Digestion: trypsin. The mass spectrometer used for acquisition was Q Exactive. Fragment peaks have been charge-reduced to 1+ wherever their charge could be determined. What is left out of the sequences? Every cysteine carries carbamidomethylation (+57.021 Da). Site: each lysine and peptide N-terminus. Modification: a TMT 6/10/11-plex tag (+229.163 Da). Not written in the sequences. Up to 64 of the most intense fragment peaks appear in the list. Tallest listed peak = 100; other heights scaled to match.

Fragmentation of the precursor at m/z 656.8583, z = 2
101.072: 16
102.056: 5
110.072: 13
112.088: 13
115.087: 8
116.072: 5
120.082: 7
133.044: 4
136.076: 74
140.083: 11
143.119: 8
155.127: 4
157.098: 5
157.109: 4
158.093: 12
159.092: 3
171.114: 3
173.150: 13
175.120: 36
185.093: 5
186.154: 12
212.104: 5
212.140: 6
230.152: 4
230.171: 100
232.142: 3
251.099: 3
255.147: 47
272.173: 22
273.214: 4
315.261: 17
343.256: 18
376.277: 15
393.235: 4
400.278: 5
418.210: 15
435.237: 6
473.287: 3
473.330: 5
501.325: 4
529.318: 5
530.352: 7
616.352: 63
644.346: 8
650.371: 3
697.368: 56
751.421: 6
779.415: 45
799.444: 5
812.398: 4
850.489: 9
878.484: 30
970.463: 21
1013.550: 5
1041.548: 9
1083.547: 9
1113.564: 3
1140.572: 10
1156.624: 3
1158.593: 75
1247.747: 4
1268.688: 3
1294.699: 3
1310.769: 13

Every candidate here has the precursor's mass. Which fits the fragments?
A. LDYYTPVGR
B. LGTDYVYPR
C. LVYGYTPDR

B, namely LGTDYVYPR. Matched b and y ions: 5 for A, 13 for B and 3 for C.

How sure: 99%
Labelled peaks: 230.171 (intact tag) | 136.076 (Imm-Y) | 616.352 (b4) | 697.368 (y5) | 255.147 (y2-NH3) | 779.415 (b5) | 175.120 (y1) | 878.484 (b6) | 272.173 (y2) | 970.463 (y8) | 343.256 (b1) | 315.261 (a1) | 418.210 (y3-NH3) | 112.088 (Imm-R-NH3) | 158.093 (y1-NH3) | 1041.548 (b7) | 850.489 (a6) | 751.421 (a5) | 435.237 (y3) | 473.330 (a3) | 400.278 (b2) | 1013.550 (a7) | 501.325 (b3) | 157.109 (y1-H2O) | 812.398 (y6)